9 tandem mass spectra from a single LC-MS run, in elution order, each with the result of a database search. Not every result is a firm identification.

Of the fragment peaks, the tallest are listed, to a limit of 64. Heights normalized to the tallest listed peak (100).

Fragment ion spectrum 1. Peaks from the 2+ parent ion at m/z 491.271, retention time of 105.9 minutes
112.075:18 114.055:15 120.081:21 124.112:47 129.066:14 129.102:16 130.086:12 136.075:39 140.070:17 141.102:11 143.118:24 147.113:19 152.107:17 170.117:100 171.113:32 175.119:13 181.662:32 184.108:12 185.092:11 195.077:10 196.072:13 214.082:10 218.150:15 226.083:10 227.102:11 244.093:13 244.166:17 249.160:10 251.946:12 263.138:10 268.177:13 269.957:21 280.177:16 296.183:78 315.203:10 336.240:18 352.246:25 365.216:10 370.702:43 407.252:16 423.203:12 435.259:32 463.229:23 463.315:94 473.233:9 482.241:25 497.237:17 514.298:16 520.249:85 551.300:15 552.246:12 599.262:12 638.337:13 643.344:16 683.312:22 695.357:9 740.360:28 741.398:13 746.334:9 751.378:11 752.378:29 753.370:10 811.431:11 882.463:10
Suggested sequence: VAAPEAGAAPK (0.99)
Theoretical neutral mass: 980.5291 Da
Intensity explained: 16%
Observed mass: 980.527 Da
Order taken from the database: A6-A8
Peak annotations: y8 2+ (370.70), b2 (171.11), a2 (143.12), y1 (147.11), y2 (244.17), y1-H2O (129.10), y7 (643.34), y6 (514.30), y1-NH3 (130.09), y9 (811.43), y3 (315.20), y10 (882.46)

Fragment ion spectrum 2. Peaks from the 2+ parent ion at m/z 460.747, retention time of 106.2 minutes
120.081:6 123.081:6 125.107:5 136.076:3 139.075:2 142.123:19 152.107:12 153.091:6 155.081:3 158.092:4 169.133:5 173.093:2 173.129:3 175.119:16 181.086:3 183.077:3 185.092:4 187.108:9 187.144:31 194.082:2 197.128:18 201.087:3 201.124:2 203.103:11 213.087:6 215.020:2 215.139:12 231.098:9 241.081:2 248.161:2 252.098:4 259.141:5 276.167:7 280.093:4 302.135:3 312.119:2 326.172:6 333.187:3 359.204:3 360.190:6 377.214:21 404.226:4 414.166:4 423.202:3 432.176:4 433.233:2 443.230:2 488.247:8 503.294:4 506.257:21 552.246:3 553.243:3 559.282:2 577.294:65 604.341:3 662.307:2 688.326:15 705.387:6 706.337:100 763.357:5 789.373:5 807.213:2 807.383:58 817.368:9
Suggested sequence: DVTTVASAR picked at isotope +1 (0.90)
Theoretical neutral mass: 918.4771 Da
Intensity explained: 8%
Observed mass: 919.479 Da (M+1 peak)
Order taken from the database: D1-V2, S7-A8
Peak annotations: y1 (175.12), a2 (187.11), y7 (705.39), y4 (404.23), y5 (503.29), y1-NH3 (158.09), y6 (604.34), y3 (333.19)

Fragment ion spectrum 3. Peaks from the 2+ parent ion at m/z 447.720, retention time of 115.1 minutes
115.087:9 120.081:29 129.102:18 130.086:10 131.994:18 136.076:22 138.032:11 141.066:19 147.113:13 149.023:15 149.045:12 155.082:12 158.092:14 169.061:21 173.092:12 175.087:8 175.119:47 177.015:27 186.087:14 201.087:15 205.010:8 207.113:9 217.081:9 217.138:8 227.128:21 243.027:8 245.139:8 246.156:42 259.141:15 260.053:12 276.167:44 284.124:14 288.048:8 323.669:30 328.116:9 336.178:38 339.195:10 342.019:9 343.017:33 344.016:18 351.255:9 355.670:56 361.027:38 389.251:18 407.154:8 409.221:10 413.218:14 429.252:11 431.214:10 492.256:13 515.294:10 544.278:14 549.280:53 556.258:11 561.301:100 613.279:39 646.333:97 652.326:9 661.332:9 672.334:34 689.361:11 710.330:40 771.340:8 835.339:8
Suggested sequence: EGGYELAR (0.15); AAQTDW(kyn)AK (0.10); something else (0.75)
Observed mass: 893.425 Da
Peak annotations (best match): y1 (175.12), y2 (246.16), immonium Y (136.08), b2-H2O (169.06), y1-NH3 (158.09), b4 (407.15)

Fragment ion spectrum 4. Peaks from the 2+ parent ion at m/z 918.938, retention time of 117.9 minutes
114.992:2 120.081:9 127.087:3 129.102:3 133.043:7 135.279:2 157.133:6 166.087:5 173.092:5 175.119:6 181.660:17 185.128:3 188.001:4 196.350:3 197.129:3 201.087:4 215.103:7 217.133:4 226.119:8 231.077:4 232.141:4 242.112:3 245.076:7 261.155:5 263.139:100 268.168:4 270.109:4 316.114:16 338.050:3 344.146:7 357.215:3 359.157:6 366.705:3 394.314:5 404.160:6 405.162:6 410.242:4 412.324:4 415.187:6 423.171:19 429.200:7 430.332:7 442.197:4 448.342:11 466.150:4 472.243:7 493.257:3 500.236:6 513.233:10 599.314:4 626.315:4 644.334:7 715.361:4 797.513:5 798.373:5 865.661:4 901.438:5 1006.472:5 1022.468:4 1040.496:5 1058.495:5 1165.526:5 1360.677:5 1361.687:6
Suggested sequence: VDEALATDATAIATAC(cam)PF (0.90)
Theoretical neutral mass: 1835.8611 Da
Intensity explained: 47%
Observed mass: 1835.861 Da
Order taken from the database: V1-D2, L5-A11, I12-A15
Peak annotations: y2 (263.14), y3 (423.17), DEA internal (316.11), immonium F (120.08), b2 (215.10), immonium C(cam) (133.04), DEAL internal (429.20), b3 (344.15), b4 (415.19), ATDA internal (359.16), y3-H2O (405.16), ATAC(cam) internal (404.16), b11-H2O (1040.50), y1 (166.09), b11 (1058.50), ALAT internal (357.22)

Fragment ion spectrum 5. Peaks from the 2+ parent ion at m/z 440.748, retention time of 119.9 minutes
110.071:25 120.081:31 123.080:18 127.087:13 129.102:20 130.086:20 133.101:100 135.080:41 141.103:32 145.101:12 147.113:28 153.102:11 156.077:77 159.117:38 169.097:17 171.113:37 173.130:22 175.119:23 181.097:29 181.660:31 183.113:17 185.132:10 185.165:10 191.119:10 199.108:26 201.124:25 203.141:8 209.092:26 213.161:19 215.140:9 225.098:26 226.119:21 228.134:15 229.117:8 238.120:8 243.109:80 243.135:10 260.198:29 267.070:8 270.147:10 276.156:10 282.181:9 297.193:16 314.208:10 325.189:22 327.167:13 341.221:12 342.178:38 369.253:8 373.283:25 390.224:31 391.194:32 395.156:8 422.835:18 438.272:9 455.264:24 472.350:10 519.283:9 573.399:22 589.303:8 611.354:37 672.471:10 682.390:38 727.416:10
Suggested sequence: TPAGVIVSH (0.99)
Theoretical neutral mass: 879.4814 Da
Intensity explained: 40%
Observed mass: 879.481 Da
Order taken from the database: none
Peak annotations: y2 (243.11), y1 (156.08), y3 (342.18), y7 (682.39), a2 (171.11), y6 (611.35), y8 2+ (390.22), b2-H2O (181.10), b2 (199.11), y2-H2O (225.10), immonium H (110.07), y4 (455.26), PAGV internal (325.19), PAG internal (226.12), y4 2+ (228.13), b4 (327.17), AGVI internal (341.22), b3 (270.15), PAGVI internal (438.27), GVIV internal (369.25)

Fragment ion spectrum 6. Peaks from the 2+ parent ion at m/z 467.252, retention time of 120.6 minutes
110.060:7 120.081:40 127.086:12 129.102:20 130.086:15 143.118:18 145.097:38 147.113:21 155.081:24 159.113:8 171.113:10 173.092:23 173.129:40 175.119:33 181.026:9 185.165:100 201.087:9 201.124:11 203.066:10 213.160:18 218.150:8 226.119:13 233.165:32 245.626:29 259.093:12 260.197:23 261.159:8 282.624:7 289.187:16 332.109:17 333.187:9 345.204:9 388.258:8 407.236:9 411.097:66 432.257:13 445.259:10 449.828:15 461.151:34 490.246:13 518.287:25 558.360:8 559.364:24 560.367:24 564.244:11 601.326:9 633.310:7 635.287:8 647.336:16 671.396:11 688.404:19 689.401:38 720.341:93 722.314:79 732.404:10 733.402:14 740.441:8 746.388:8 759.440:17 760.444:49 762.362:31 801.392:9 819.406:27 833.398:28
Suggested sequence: IVSDEEIK picked at isotope +1 (0.99)
Theoretical neutral mass: 931.4862 Da
Intensity explained: 29%
Observed mass: 932.489 Da (M+1 peak)
Order taken from the database: none
Peak annotations: a2 (185.17), y6 (720.34), SDEE internal (461.15), y7 (819.41), y4 (518.29), y2 (260.20), y1 (147.11), y1-H2O (129.10), b2 (213.16), SDE internal (332.11), y1-NH3 (130.09), y7-H2O (801.39), y5 (633.31)

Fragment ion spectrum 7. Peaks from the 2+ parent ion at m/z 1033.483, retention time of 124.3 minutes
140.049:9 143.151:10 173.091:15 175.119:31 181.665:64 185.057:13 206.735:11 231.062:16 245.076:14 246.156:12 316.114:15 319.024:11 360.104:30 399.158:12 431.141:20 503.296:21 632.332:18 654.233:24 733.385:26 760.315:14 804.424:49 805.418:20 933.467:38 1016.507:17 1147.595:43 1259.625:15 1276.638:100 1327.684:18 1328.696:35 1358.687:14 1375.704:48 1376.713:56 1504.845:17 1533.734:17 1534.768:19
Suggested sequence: DDEATSAVELTEATESAVAR picked at isotope +1 (0.99)
Theoretical neutral mass: 2063.9495 Da
Intensity explained: 67%
Observed mass: 2064.951 Da (M+1 peak)
Order taken from the database: T5-A7, L10-T11, S16-V18
Peak annotations: y12 (1276.64), y13 M+1 (1376.71), y8 (804.42), y13 (1375.70), y11 (1147.60), y9 (933.47), y1 (175.12), b3 (360.10), y7 (733.39), y5 (503.30), b4 (431.14), y6 (632.33), y10-H2O (1016.51), b2 (231.06), AT internal (173.09), y12-NH3 (1259.63), DEA internal (316.11), y13-NH3 (1358.69), DE internal (245.08), y2 (246.16)

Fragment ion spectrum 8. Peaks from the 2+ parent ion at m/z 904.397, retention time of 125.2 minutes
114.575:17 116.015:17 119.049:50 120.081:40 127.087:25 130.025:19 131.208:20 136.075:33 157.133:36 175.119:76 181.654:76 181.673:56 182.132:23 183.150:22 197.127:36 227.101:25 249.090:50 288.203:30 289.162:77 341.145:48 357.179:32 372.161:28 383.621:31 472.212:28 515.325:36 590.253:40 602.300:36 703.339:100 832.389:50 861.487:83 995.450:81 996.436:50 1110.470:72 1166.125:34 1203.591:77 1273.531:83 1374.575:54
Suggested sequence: ALTM(ox)TYDYELADDNR picked at isotope +1 (0.99)
Theoretical neutral mass: 1805.7778 Da
Intensity explained: 44%
Observed mass: 1806.779 Da (M+1 peak)
Order taken from the database: A1-M4, A11-D13
Peak annotations: y6 (703.34), y10 (1273.53), y8 (995.45), y2 (289.16), y1 (175.12), y9 (1110.47), y11 (1374.58), TM(ox) internal (249.09), y7 (832.39), y5 (590.25), a2 (157.13), immonium Y (136.08)

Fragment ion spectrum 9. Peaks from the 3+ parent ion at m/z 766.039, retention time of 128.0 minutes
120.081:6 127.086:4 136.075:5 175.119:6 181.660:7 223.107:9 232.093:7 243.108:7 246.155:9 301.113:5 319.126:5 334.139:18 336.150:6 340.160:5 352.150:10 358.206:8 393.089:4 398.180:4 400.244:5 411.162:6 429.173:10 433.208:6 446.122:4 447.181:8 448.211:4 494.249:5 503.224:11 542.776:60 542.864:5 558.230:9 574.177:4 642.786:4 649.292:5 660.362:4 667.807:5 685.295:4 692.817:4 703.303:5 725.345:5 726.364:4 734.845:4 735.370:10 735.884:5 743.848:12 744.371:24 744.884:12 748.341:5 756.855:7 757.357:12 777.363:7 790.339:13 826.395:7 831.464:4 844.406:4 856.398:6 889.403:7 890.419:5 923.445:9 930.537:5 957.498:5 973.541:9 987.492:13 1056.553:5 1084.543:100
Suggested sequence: SYTVPN(deam)GSTVSVTLVSAEPYHS (0.90)
Theoretical neutral mass: 2295.0907 Da
Intensity explained: 18%
Observed mass: 2295.095 Da
Order taken from the database: S1-T3, P5-L14, A17-E18, P19-Y20, H21-S22
Peak annotations: b3-H2O (334.14), y7 (790.34), y4 (503.22), b3 (352.15), a2 (223.11), y18 2+ (923.45), y8 (889.40), y2 (243.11), b4-H2O (433.21), y6 (703.30), immonium Y (136.08), y6-H2O (685.30)

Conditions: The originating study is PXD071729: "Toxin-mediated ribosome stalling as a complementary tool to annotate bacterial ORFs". The biological source of the sample is Mycobacterium tuberculosis H37Rv. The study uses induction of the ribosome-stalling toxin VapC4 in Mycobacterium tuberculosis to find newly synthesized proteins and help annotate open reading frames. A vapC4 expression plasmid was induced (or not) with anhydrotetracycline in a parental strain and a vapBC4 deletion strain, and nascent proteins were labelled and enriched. Digest: trypsin. MS used: Orbitrap Eclipse.